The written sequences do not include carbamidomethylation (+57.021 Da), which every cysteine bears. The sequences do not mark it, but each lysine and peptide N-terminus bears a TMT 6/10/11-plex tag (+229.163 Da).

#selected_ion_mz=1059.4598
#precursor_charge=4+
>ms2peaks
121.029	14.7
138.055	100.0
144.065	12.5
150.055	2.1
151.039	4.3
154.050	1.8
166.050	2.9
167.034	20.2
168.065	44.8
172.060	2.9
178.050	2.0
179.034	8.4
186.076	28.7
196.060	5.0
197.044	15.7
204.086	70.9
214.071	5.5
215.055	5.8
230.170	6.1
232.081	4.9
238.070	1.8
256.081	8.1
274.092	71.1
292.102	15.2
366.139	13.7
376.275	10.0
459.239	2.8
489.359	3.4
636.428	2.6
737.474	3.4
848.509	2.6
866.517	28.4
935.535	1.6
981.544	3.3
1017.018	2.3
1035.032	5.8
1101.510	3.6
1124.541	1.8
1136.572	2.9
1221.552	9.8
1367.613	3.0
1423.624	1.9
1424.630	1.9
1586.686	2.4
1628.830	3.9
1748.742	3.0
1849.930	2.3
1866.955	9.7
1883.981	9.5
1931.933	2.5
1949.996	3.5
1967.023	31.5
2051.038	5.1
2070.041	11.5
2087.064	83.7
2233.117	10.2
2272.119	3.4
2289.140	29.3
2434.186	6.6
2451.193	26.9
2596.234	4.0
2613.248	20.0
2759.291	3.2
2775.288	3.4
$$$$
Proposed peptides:
  NDRN[Glycan:HexNAc4Hex5Fuc1NeuAc2]SSDETFLK (good)
PTMs: an N-glycan of composition HexNAc4Hex5Fuc1NeuAc2 on N4
Precursor error: +0.2 ppm
Matched intensity: 63%
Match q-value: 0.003
Source protein: Transmembrane glycoprotein NMB (GPNMB, Q14956)
Protein positions: 246-257
Protein's organism: Homo sapiens
Interpreted peaks: 376.275 [y1] | 489.359 [y2] | 636.428 [y3] | 737.474 [y4] | 866.517 [y5] | 981.544 [y6] | 459.239 [b2] | 848.509 [y5-H2O] | 138.055 [HexNAc fragment oxonium] | 144.065 [HexNAc fragment oxonium] | 168.065 [HexNAc-2H2O oxonium] | 186.076 [HexNAc-H2O oxonium] | 204.086 [HexNAc oxonium] | 274.092 [NeuAc-H2O oxonium] | 292.102 [NeuAc oxonium] | 366.139 [HexHexNAc oxonium] | 1883.981 [Y0] | 2087.064 [Y1] | 2233.117 [Y1+Fuc] | 230.170 [intact tag]

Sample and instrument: Sample: Homo sapiens. Urea lysis, reduction/alkylation, trypsin digestion, TMT 10-plex labelling, high-pH reversed-phase fractionation (24 global, 12 Fe3+-IMAC phospho fractions), nano C18 LC on Q Exactive, data-dependent HCD top 12. Conditions of this sample: strain: hiPSC-derived retinal pigment epithelium (from IMR-90 fibroblast iPSCs); material: cells. Enzymatic digestion was performed using trypsin. Spectra were acquired on Q Exactive. Multiply charged fragments may be listed at their singly charged m/z, since the data were charge-deconvoluted.